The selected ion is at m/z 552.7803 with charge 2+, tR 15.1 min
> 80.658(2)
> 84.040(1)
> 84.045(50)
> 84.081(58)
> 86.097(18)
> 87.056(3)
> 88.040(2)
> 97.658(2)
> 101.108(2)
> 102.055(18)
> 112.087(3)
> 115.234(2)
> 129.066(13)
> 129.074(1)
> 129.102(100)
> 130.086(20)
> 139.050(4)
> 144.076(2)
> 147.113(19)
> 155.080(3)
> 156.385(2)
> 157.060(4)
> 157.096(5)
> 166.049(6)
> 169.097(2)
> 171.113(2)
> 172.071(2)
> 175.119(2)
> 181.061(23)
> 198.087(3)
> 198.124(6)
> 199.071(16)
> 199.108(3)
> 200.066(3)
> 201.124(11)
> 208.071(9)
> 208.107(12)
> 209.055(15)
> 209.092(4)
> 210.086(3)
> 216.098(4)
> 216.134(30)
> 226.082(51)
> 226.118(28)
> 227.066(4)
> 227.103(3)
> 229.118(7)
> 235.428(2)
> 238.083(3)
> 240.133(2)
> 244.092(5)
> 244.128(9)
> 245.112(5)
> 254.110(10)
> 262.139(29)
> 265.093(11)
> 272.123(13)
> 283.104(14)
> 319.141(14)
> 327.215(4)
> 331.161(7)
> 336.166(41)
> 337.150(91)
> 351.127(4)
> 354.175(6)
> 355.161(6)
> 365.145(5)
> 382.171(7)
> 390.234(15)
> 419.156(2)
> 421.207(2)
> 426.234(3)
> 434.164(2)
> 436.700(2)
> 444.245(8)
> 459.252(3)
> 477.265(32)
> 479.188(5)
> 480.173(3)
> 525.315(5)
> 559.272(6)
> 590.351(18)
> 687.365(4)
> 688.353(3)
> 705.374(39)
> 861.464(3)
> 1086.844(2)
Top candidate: ENGVDLSKDK (prob. 99%)
Mods: none
Calculated monoisotopic mass: 1103.5459 Da
Share of listed intensity explained: 55%
From protein: Chaperone protein DnaK (dnaK, P05646)
Protein's organism: Priestia megaterium
Order not shown by the fragments: E1-N2, G3-V4
Ion assignments: 147.113 is y_1, 262.139 is y_2, 390.234 is y_3, 477.265 is y_4, 590.351 is y_5, 705.374 is y_6, 861.464 is y_8, 244.092 is b_2, 129.102 is y_1-H2O, 130.086 is y_1-NH3, 244.128 is y_2-H2O, 245.112 is y_2-NH3, 459.252 is y_4-H2O, 687.365 is y_6-H2O, 688.353 is y_6-NH3, 226.082 is b_2-H2O, 227.066 is b_2-NH3, 283.104 is b_3-H2O, 382.171 is b_4-H2O, 102.055 is a_1, 216.098 is a_2, 272.123 is int. GVD, 331.161 is int. SKD, 444.245 is int. DLSK, 84.045 is imm E-H2O, 84.081 is imm K-NH3, 86.097 is imm L/I, 87.056 is imm N, 88.040 is imm D, 101.108 is imm K

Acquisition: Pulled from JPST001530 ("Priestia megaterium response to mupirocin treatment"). Material from Priestia megaterium NBRC 15308 = ATCC 14581 was analysed. Proteomic analysis of Priestia megaterium cells on a Q Exactive mass spectrometer. Sample conditions: strain: NBRC 15308 (ATCC 14581). The digestion used trypsin. MS instrument: Q Exactive.